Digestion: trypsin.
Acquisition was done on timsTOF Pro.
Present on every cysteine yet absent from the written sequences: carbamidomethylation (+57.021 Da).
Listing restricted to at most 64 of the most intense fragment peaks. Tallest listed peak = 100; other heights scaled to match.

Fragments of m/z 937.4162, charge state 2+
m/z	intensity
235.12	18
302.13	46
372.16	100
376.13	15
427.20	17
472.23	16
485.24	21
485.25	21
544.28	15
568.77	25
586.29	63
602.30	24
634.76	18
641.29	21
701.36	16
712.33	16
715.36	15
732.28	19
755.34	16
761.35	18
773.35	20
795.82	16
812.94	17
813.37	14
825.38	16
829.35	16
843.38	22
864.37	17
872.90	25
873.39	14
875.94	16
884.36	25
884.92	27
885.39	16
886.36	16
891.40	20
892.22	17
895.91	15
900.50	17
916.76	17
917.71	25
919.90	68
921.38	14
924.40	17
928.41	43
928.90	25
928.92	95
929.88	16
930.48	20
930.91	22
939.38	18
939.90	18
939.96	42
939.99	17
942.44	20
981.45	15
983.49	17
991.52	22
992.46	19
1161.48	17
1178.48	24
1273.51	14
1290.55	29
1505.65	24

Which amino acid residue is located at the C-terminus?
It is lysine (K).

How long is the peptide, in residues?
Residue count: 15.

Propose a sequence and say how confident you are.
YHAITQEFENFDTMK
Confidence in the match: 98%

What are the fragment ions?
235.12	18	n/a
302.13	46	n/a
372.16	100	b3
376.13	15	n/a
427.20	17	n/a
472.23	16	int ITQE
485.24	21	n/a
485.25	21	b4
544.28	15	n/a
568.77	25	n/a
586.29	63	b5
602.30	24	n/a
634.76	18	n/a
641.29	21	y5
701.36	16	n/a
712.33	16	n/a
715.36	15	n/a
732.28	19	n/a
755.34	16	y6
761.35	18	n/a
773.35	20	n/a
795.82	16	n/a
812.94	17	n/a
813.37	14	n/a
825.38	16	b7-H2O
829.35	16	n/a
843.38	22	b7
864.37	17	b14++
872.90	25	n/a
873.39	14	n/a
875.94	16	n/a
884.36	25	y7
884.92	27	n/a
885.39	16	n/a
886.36	16	n/a
891.40	20	n/a
892.22	17	n/a
895.91	15	n/a
900.50	17	n/a
916.76	17	n/a
917.71	25	n/a
919.90	68	n/a
921.38	14	n/a
924.40	17	n/a
928.41	43	p-H2O++
928.90	25	n/a
928.92	95	p-NH3++
929.88	16	n/a
930.48	20	n/a
930.91	22	n/a
939.38	18	n/a
939.90	18	n/a
939.96	42	n/a
939.99	17	n/a
942.44	20	n/a
981.45	15	n/a
983.49	17	n/a
991.52	22	n/a
992.46	19	n/a
1161.48	17	n/a
1178.48	24	n/a
1273.51	14	n/a
1290.55	29	n/a
1505.65	24	n/a

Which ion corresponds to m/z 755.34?
m/z: 755.34 | Ion: y6 | Description: the last 6 residues (NFDTMK), charge 1+

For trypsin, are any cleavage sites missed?
Missed cleavages: none.

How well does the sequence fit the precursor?
The error is -9.3 ppm relative to the theoretical m/z of 937.4249.

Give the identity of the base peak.
Ion: b3. m/z: 372.16. Corresponds to the first 3 residues (YHA), charge 1+.